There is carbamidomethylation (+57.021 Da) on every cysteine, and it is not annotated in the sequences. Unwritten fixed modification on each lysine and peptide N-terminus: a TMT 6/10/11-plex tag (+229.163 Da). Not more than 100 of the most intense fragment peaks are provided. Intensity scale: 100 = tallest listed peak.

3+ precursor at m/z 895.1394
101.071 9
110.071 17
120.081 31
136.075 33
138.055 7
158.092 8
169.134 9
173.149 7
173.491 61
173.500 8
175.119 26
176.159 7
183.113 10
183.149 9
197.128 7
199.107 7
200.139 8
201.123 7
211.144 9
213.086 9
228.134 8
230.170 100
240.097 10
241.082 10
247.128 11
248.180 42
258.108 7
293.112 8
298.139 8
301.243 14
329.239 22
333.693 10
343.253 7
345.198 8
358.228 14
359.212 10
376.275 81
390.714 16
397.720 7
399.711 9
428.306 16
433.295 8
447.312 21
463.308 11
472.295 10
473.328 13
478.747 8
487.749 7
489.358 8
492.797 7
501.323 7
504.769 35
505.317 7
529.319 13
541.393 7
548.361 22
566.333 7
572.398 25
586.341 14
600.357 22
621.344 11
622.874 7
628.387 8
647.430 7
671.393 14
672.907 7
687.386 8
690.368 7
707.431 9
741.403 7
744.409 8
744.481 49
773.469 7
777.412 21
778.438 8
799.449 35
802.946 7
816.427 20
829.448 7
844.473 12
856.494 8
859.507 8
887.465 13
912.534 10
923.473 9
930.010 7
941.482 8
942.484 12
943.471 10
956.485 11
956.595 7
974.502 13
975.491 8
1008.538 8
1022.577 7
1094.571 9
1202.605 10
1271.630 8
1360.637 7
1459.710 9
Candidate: DLQTEASLDSVLCYDPVTAK
Assignment confidence: strong, 90%
PTMs: only the fixed ones
Molecular formula: C111[13C]8H193N25[15N]2O40S
Calculated mass: 2682.3828 Da
Precursor mass error: +5.1 ppm
Matched intensity: 32%
Backbone bonds with an ion: 14 of 19
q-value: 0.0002
Fragment annotation: immonium Q = 101.07, immonium Y = 136.08, whole tag = 230.17, b1 = 345.20, y1 = 376.28, y2 = 447.31, y3 = 548.36, b3 = 586.34, y4 = 647.43, b4 = 687.39, y11^2 = 741.40, y5 = 744.48, b5 = 816.43, y6 = 859.51, b6 = 887.47, b7-H2O = 956.49, b7 = 974.50, y7 = 1022.58, b9 = 1202.61, b10-H2O = 1271.63

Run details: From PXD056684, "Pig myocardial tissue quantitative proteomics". Biological source: Sus scrofa domesticus. The peptides come from proteins digested with trypsin. Fragmentation by HCD; spectra measured on Orbitrap Fusion.